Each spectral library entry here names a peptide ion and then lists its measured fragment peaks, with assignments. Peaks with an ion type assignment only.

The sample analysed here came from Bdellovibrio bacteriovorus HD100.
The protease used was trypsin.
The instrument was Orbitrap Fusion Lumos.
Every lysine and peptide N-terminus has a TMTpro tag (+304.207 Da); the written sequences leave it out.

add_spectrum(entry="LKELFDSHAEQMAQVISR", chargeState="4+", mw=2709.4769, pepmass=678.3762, mz=[110.07, 225.10, 245.12, 262.15, 305.21, 375.24, 418.30, 490.32, 526.97, 546.87, 550.65, 593.67, 602.36, 636.35, 673.40, 712.42, 721.43, 789.96, 804.44, 890.00, 915.47, 932.49, 1043.53, 1061.54, 1132.57, 1269.64, 1356.67, 1471.69], rel=[507, 115, 75, 65, 93, 84, 109, 274, 278, 245, 323, 351, 228, 439, 445, 354, 999, 82, 435, 62, 127, 455, 111, 558, 538, 55, 68, 50], label=["immonium H", "internal SH", "y2-NH3", "y2", "cleaved tag", "y3", "b1", "b3++", "b8+++", "b4++", "b9+++", "b10+++", "y5", "b11+++", "y6", "b7-H2O++", "b7++", "b8++", "y7", "b10++", "y8-NH3", "y8", "y9-H2O", "y9", "y10", "y11", "y12", "y13"])
Assignment confidence: 0.99

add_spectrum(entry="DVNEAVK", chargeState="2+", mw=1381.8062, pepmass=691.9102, mz=[305.21, 315.13, 414.20, 420.24, 423.75, 451.32, 491.31, 519.31, 550.39, 621.43, 633.35, 682.91, 683.40, 732.46, 734.40, 750.47, 762.39, 805.44, 833.43, 864.51, 904.50, 932.50, 963.58], rel=[209, 43, 42, 776, 25, 999, 58, 293, 422, 377, 334, 94, 218, 47, 152, 173, 634, 81, 869, 258, 104, 696, 347], label=["cleaved tag", "internal NEA", "internal VNEA", "b1", "y5-H2O++", "y1", "a2", "b2", "y2", "y3", "b3", "precursor-H2O++", "precursor-NH3++", "y4-H2O", "a4", "y4", "b4", "a5", "b5", "y5", "a6", "b6", "y6"])
Assignment confidence: 0.99

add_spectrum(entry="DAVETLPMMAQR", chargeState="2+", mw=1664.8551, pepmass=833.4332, mz=[175.12, 305.21, 420.24, 488.23, 491.28, 590.35, 716.32, 719.39, 733.35, 802.42, 820.44, 846.43, 915.51, 933.52, 947.48, 1076.53, 1161.61, 1175.60, 1246.63], rel=[325, 145, 423, 101, 113, 167, 204, 150, 334, 150, 319, 128, 145, 396, 227, 254, 116, 131, 999], label=["y1", "cleaved tag", "b1", "y4-NH3", "b2", "b3", "y6-NH3", "b4", "y6", "b5-H2O", "b5", "y7", "b6-H2O", "b6", "y8", "y9", "b8", "y10", "y11"])
Assignment confidence: 0.99

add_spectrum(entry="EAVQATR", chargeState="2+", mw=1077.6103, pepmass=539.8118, mz=[259.14, 276.17, 299.17, 305.21, 330.18, 347.20, 406.26, 434.26, 458.23, 475.26, 505.29, 530.81, 574.33, 576.37, 604.36, 645.37, 704.42, 714.41, 732.42, 803.46], rel=[271, 114, 95, 74, 206, 168, 46, 382, 168, 151, 797, 157, 114, 109, 951, 999, 68, 47, 666, 344], label=["y2-NH3", "y2", "internal AVQ", "cleaved tag", "y3-NH3", "y3", "a1", "b1", "y4-NH3", "y4", "b2", "precursor-H2O++", "y5", "a3", "b3", "y6", "a4", "b4-H2O", "b4", "b5"])
Assignment confidence: 0.99

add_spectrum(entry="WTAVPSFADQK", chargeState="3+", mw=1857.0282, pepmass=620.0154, mz=[120.08, 167.08, 185.09, 207.11, 219.11, 235.11, 244.09, 281.68, 305.21, 314.15, 332.16, 334.14, 403.20, 451.32, 463.30, 491.29, 518.22, 548.80, 562.35, 574.33, 579.38, 592.34, 635.38, 645.37, 663.38, 677.38, 694.40, 734.45, 747.43, 748.42, 762.45, 765.44, 912.51, 928.52, 946.53, 999.54, 1078.58, 1096.59], rel=[204, 111, 112, 28, 23, 36, 18, 49, 110, 126, 108, 27, 58, 501, 56, 180, 88, 70, 201, 112, 275, 283, 88, 113, 999, 36, 325, 144, 17, 21, 766, 189, 54, 82, 59, 47, 17, 53], label=["immonium F", "internal PS-H2O", "internal PS", "internal SF-CO", "internal FA", "internal SF", "internal DQ", "y2-NH3++", "cleaved tag", "internal PSF-H2O", "internal PSF", "internal FAD", "internal PSFA", "y1", "a1", "b1", "internal PSFAD", "y7++", "y2-NH3", "b2-H2O", "y2", "b2", "a3", "b3-H2O", "b3", "y3-NH3", "y3", "a4", "y4-H2O", "y4-NH3", "b4", "y4", "y5", "b6-H2O", "b6", "y6", "y7-H2O", "y7"])
Assignment confidence: 0.99